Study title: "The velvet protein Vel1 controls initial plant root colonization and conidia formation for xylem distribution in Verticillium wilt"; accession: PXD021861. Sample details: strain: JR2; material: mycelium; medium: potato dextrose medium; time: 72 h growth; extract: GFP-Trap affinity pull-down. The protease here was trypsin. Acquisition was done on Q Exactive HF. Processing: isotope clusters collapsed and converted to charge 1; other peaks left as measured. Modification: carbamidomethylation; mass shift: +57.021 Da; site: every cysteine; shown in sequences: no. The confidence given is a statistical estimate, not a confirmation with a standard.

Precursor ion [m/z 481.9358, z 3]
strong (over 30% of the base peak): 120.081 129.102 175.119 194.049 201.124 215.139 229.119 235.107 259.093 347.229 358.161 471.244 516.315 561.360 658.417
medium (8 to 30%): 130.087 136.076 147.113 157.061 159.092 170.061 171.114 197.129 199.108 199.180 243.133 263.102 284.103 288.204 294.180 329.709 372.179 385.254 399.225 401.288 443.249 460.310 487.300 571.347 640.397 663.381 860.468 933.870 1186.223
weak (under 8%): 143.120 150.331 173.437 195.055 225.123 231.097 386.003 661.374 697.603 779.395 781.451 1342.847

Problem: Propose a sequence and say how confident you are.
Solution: {"VEEIISDPTLSLK": 0.99}

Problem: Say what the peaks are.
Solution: 147.11: y1 +K, 347.23: y3 +SL, 460.31: y4 +L, 561.36: y5 +T, 658.42: y6 +P, 329.71: y6^2+, 860.47: y8 +SD, 229.12: b2 +VE, 358.16: b3 +E, 471.24: b4 +I, 129.10: y1-H2O, 130.09: y1-NH3, 640.40: y6-H2O, 201.12: a2, 443.25: a4, 171.11: int. PT-CO, 197.13: int. TL-H2O, 199.11: int. PT, 215.14: int. TL, 225.12: int. EI-H2O, 231.10: int. EE-CO, 243.13: int. EI, 259.09: int. EE, 372.18: int. EEI, 399.23: int. PTLS